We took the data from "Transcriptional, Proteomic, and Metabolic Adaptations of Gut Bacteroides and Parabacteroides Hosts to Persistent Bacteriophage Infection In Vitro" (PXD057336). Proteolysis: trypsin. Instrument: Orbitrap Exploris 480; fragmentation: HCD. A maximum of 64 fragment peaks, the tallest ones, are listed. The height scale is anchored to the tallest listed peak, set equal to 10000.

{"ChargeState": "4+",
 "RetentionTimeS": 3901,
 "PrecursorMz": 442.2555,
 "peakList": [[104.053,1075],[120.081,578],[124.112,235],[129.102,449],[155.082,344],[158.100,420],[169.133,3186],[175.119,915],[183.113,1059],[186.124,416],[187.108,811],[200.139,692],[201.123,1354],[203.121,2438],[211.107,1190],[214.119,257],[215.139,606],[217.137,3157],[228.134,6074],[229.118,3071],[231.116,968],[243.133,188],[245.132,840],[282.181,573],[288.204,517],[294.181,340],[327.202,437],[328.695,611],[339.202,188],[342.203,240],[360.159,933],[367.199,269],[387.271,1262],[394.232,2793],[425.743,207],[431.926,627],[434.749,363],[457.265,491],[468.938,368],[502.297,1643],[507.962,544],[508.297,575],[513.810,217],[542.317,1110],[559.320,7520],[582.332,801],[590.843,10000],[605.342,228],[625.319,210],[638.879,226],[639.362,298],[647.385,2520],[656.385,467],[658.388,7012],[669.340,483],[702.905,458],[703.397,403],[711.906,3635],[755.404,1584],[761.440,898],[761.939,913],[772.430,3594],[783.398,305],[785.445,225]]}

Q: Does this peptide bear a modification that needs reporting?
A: No modifications to list.

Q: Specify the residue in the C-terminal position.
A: R = arginine.

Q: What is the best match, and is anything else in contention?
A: IMVELPGIKEPERVR
Estimated confidence: 99%

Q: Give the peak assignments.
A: y(1) (175.119); y(5) (656.385); y(5)^2+ (328.695); y(7)^2+ (457.265); y(8)^2+ (513.810); y(9)^2+ (542.317); y(10)^2+ (590.843); y(10)^3+ (394.232); y(11)^2+ (647.385); y(11)^3+ (431.926); y(12)^2+ (711.906); y(13)^2+ (761.440); y(13)^3+ (507.962); b(2) (245.132); y(5)-NH3 (639.362); y(10)-NH3^2+ (582.332); y(12)-H2O^2+ (702.905); y(12)-NH3^2+ (703.397); a(2) (217.137); internal VEL (342.203); internal MVE (360.159); imm. M (104.053); y(13)^3+ isotope (508.297); y(13)^2+ isotope (761.939)

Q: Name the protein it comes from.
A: Multifunctional fusion protein (secD, Q8A3W9, Bacteroides thetaiotaomicron), residues 207 to 221; it is shared, with other genes numbering 5.

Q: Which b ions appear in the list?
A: b2.